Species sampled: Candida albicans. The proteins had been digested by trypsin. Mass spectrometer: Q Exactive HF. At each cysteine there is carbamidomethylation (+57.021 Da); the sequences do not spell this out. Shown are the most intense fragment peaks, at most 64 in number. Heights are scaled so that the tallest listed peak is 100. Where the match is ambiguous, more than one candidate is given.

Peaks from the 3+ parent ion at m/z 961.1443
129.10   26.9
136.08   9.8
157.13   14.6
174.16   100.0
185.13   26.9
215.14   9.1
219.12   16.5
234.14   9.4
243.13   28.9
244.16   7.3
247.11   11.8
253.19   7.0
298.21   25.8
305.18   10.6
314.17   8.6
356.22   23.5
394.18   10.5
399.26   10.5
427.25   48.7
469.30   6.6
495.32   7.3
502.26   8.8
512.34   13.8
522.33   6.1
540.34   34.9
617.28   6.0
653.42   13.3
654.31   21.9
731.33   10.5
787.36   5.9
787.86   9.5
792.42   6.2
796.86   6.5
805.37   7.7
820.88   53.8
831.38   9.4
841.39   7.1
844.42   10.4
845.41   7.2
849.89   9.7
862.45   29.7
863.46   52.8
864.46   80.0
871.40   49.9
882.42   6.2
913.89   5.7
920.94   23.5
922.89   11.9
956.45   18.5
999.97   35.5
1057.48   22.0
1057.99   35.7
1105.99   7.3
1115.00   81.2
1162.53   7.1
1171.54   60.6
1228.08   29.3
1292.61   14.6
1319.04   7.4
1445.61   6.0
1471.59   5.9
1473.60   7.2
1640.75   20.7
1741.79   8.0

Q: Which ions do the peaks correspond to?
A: y_21^2+ (1115.00); y_22^2+ (1171.54); y_15^2+ (820.88); y_16^2+ (871.40); b_4 (427.25); y_20^2+ isotope (1057.99); y_19^2+ (999.97); b_5 (540.34); y_23^2+ (1228.08); internal LE (243.13); y_1-H2O (129.10); b_2 (185.13); b_3 (298.21); y_17^2+ (920.94); internal LLE (356.22); y_20^2+ (1057.48); y_6 (654.31); y_15 (1640.75); y_18^2+ (956.45); a_2 (157.13); y_24^2+ (1292.61); a_5 (512.34); b_6 (653.42); y_3 (305.18); a_4 (399.26); immonium Y (136.08); y_2 (234.14); internal LE-CO (215.14); y_16 (1741.79); y_21-H2O^2+ (1105.99); y_22-H2O^2+ (1162.53); internal LLEL (469.30); b_5-H2O (522.33)

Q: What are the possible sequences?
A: ALLELLDDSAVTPGETRPAYDGYEASK, 99%

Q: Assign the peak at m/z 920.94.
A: Peak m/z 920.94 -> y_17^2+: the last 17 residues (VTPGETRPAYDGYEASK), charge 2+.

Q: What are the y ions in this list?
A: y2, y3, y6, y15, y16, y17, y18, y19, y20, y21, y22, y23 and y24.